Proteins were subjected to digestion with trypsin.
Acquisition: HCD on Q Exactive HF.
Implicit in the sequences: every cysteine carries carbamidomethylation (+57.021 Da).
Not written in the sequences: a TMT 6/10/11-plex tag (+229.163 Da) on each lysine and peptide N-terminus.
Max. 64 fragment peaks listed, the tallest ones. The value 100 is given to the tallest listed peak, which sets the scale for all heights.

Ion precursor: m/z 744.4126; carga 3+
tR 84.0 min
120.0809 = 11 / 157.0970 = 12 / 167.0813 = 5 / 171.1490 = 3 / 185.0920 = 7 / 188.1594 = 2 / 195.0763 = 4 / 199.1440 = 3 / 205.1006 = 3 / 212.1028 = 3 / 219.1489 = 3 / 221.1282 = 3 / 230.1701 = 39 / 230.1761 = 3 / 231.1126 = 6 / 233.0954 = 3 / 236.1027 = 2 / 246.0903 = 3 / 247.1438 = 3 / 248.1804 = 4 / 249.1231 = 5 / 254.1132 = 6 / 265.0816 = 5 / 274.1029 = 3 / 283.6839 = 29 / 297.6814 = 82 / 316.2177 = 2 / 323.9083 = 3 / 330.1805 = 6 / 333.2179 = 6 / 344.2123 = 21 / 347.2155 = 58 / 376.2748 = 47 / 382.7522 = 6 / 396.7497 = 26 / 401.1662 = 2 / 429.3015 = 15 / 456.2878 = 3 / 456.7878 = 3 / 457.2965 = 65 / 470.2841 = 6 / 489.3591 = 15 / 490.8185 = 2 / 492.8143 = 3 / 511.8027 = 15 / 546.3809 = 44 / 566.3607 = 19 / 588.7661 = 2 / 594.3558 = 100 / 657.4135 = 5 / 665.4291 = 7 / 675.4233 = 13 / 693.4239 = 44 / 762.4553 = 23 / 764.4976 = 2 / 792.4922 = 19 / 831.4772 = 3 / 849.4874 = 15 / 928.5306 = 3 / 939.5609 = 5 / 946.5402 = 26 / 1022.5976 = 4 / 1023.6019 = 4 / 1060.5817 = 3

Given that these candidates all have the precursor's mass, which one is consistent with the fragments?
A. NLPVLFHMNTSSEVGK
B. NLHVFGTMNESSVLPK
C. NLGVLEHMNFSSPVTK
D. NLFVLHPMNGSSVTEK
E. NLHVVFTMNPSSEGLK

Candidate E, NLHVVFTMNPSSEGLK. Matched fragment ions of the b and y series: 3 for A, 7 for B, 3 for C, 3 for D and 18 for E.

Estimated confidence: near certain
Fragment assignments: 594.3558 is b3 | 297.6814 is b3(2+) | 457.2965 is b2 | 347.2155 is b4(2+) | 376.2748 is y1 | 546.3809 is y3 | 693.4239 is b4 | 230.1701 is cleaved tag | 396.7497 is b5(2+) | 946.5402 is y7 | 762.4553 is y5 | 344.2123 is b1 | 566.3607 is a3 | 792.4922 is b5 | 849.4874 is y6 | 429.3015 is a2 | 511.8027 is b7-H2O(2+) | 489.3591 is y2 | 675.4233 is y4 | 157.0970 is PS-CO internal | 120.0809 is immonium F | 665.4291 is a4 | 185.0920 is PS internal | 470.2841 is b6(2+) | 231.1126 is FT-H2O internal | 657.4135 is y4-H2O | 249.1231 is FT internal | 167.0813 is PS-H2O internal | 939.5609 is b6 | 1023.6019 is b7-H2O M+1 | 1022.5976 is b7-H2O | 221.1282 is FT-CO internal | 831.4772 is y6-H2O | 205.1006 is TM-CO internal | 212.1028 is NP internal | 171.1490 is VV-CO internal | 1060.5817 is y8 | 219.1489 is VF-CO internal | 246.0903 is MN internal | 199.1440 is VV internal | 247.1438 is VF internal | 274.1029 is SEG internal | 928.5306 is y7-H2O | 233.0954 is TM internal | 401.1662 is PSSE internal | 316.2177 is a1 | 764.4976 is a5